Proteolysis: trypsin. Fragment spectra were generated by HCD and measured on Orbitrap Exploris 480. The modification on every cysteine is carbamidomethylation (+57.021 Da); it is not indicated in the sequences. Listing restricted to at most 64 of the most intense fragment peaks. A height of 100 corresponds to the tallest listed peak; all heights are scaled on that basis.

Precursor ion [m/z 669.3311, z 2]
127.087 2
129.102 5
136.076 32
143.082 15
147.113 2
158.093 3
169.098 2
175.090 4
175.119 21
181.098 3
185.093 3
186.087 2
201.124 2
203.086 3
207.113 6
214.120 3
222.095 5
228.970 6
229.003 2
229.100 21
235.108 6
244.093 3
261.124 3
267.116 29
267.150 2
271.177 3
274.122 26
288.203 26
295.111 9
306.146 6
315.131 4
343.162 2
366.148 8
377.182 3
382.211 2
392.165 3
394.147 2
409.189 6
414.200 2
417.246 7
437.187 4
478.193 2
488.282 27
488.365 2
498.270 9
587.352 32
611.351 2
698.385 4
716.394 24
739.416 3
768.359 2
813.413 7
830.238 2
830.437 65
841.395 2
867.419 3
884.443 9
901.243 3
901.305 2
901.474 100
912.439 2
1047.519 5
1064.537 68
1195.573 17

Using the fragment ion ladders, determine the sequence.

Neutral precursor mass: 1336.648 Da, from m/z 669.3311 at charge 2+.

In the y series, reading runs from the C-terminus and begins at water plus a proton (19.018):
y1 175.119: +156.101 = R
y2 288.203: +113.084 = L/I
y3 417.246: +129.043 = E
y4 488.282: +71.036 = A
y5 587.352: +99.070 = V
y6 716.394: +129.042 = E
y7 830.437: +114.043 = N
y8 901.474: +71.037 = A
y9 1064.537: +163.063 = Y
y10 1195.573: +131.036 = M
Gap from the last y ion to MH+: 142.08 = possibly A + A

The b ladder begins at 1.007 (a proton) and is read from the N-terminus:
b2 143.082: +142.075 = possibly A + A
b3 274.122: +131.040 = M
b4 437.187: +163.065 = Y

These steps get as far as [gap 142.075]MYANEVAELR, leaving the gaps open. Any L could be I.

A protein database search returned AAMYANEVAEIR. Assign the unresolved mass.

142.075: AA, 142.074 by calculation
The whole peptide comes to 1336.645 Da, against 1336.648 measured.

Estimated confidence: firm
Peak labels: y8 at 901.474, y9 at 1064.537, y7 at 830.437, Imm-Y at 136.076, y5 at 587.352, int MY-CO at 267.116, y4 at 488.282, b3 at 274.122, y2 at 288.203, y6 at 716.394, y1 at 175.119, y10 at 1195.573, b2 at 143.082, int MY at 295.111, y8-NH3 at 884.443, int AMY at 366.148, y3 at 417.246, y7-NH3 at 813.413, int YA-CO at 207.113, int YA at 235.108, a4 at 409.189, y9-NH3 at 1047.519, b4 at 437.187, y6-H2O at 698.385, int ANE at 315.131, int AM-CO at 175.090, int AM at 203.086, y2-NH3 at 271.177, y1-NH3 at 158.093, int NE at 244.093, int YANE at 478.193, int NEV at 343.162, int ANEV at 414.200, int AN at 186.087